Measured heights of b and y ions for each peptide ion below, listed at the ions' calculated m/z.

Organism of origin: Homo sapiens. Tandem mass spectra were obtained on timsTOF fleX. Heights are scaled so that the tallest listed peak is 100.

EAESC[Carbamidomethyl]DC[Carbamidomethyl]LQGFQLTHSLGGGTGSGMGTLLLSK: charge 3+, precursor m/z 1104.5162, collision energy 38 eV
> 347.229 78 [y3]
> 460.313 56 [y4]
> 573.397 43 [y5]
> 577.192 58 [b5]
> 668.350 57 [y15++]
> 731.466 49 [y7]
> 919.528 100 [y9]
> 965.334 41 [b8]
> 1074.460 74 [b20++]
> 1093.392 27 [b9]
> 1110.078 70 [y23++]
> 1335.694 62 [y15]
> 1491.710 52 [y29++]

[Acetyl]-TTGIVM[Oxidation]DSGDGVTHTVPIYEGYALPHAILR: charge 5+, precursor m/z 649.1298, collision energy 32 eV
> 305.195 100 [y5++]
> 353.722 91 [y6++]
> 401.287 64 [y3]
> 472.324 71 [y4]
> 555.825 53 [y10++]
> 609.383 9 [y5]
> 620.346 56 [y11++]
> 701.878 84 [y12++]
> 706.436 60 [y6]
> 758.420 73 [y13++]
> 806.946 50 [y14++]
> 819.520 32 [y7]
> 856.480 69 [y15++]
> 890.557 39 [y8]
> 1026.057 50 [y18++]
> 1053.620 50 [y9]
> 1110.642 65 [y10]
> 1239.684 80 [y11]
> 1402.748 23 [y12]

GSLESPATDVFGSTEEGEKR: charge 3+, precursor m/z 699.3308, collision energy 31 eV
> 258.145 13 [b3]
> 387.187 17 [b4]
> 474.219 15 [b5]
> 489.278 13 [y4]
> 570.270 27 [y10++]
> 571.272 17 [b6]
> 727.842 10 [y13++]
> 747.363 15 [y6]
> 763.360 21 [y14++]
> 811.886 80 [y15++]
> 855.402 100 [y16++]
> 919.924 51 [y17++]
> 976.466 15 [y18++]
> 992.464 10 [y9]
> 1139.533 15 [y10]
> 1454.676 3 [y13]
> 1525.713 15 [y14]

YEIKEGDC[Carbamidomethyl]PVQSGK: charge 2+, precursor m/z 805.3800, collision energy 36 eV
> 291.166 46 [y3]
> 293.113 100 [b2]
> 406.197 90 [b3]
> 419.225 40 [y4]
> 534.292 43 [b4]
> 615.346 37 [y6]
> 663.335 40 [b5]
> 720.356 27 [b6]
> 775.377 70 [y7]
> 835.383 49 [b7]
> 890.404 59 [y8]
> 947.425 82 [y9]
> 995.414 13 [b8]
> 1076.468 43 [y10]
> 1092.467 15 [b9]
> 1191.535 30 [b10]
> 1204.563 27 [y11]
> 1319.594 18 [b11]

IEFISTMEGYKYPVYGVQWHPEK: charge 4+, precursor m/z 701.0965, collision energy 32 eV
> 243.134 93 [b2]
> 276.155 22 [y2]
> 373.208 40 [y3]
> 390.202 46 [b3]
> 462.240 75 [y7++]
> 503.286 44 [b4]
> 510.267 43 [y4]
> 572.283 51 [y9++]
> 670.343 89 [y11++]
> 696.346 33 [y5]
> 824.405 23 [y6]
> 897.454 23 [y14++]
> 923.473 57 [y7]
> 925.965 100 [y15++]
> 939.953 7 [b16++]
> 980.495 26 [y8]
> 990.486 79 [y16++]
> 1056.006 38 [y17++]
> 1106.530 61 [y18++]
> 1143.558 31 [y9]
> 1150.046 58 [y19++]
> 1339.679 7 [y11]
> 1502.743 17 [y12]

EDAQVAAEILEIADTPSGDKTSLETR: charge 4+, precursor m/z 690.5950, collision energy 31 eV
> 543.241 87 [b5]
> 595.804 62 [y11++]
> 614.278 39 [b6]
> 646.328 61 [y12++]
> 685.315 49 [b7]
> 703.842 69 [y13++]
> 706.373 54 [y6]
> 739.360 84 [y14++]
> 795.902 94 [y15++]
> 814.358 83 [b8]
> 860.423 41 [y16++]
> 916.965 100 [y17++]
> 927.442 52 [b9]
> 973.508 81 [y18++]
> 1040.526 66 [b10]
> 1073.547 50 [y20++]
> 1093.548 35 [y10]
> 1169.568 29 [b11]
> 1190.601 10 [y11]

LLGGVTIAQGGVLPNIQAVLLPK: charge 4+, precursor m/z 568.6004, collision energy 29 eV
> 244.166 28 [y2]
> 284.197 53 [b3]
> 357.250 49 [y3]
> 440.287 29 [b5]
> 441.295 59 [y8++]
> 470.334 34 [y4]
> 541.334 44 [b6]
> 546.842 80 [y10++]
> 569.402 55 [y5]
> 603.384 35 [y11++]
> 640.439 77 [y6]
> 654.419 27 [b7]
> 681.429 7 [y13++]
> 725.456 18 [b8]
> 768.498 100 [y7]
> 853.514 39 [b9]
> 881.582 66 [y8]
> 967.557 48 [b11]
> 995.625 40 [y9]
> 1066.625 41 [b12]
> 1092.678 89 [y10]
> 1179.710 18 [b13]
> 1418.873 54 [y14]

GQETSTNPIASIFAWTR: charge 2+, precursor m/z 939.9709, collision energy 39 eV
> 315.130 48 [b3]
> 462.246 100 [y3]
> 503.210 37 [b5]
> 533.283 50 [y4]
> 604.257 44 [b6]
> 680.352 55 [y5]
> 718.300 58 [b7]
> 793.436 24 [y6]
> 880.468 66 [y7]
> 928.437 10 [b9]
> 951.505 88 [y8]
> 999.474 24 [b10]
> 1064.589 34 [y9]
> 1086.506 41 [b11]
> 1161.641 40 [y10]
> 1275.684 51 [y11]
> 1346.659 20 [b13]
> 1376.732 64 [y12]

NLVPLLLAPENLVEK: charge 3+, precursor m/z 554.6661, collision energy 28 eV
> 228.134 100 [b2]
> 327.203 55 [b3]
> 375.224 56 [y3]
> 414.727 91 [y7++]
> 450.245 66 [y8++]
> 488.308 40 [y4]
> 537.340 64 [b5]
> 602.351 37 [y5]
> 650.424 54 [b6]
> 668.398 38 [y12++]
> 717.932 67 [y13++]
> 731.393 56 [y6]
> 763.508 56 [b7]
> 828.446 77 [y7]
> 899.483 44 [y8]
> 1012.567 85 [y9]
> 1125.651 54 [y10]

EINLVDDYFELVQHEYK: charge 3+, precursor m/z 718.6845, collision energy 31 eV
> 470.261 24 [b4]
> 684.356 40 [b6]
> 704.336 59 [y5]
> 735.849 61 [y11++]
> 793.362 73 [y12++]
> 803.405 52 [y6]
> 842.896 47 [y13++]
> 899.438 66 [y14++]
> 956.460 100 [y15++]
> 962.447 33 [b8]
> 1585.717 15 [y12]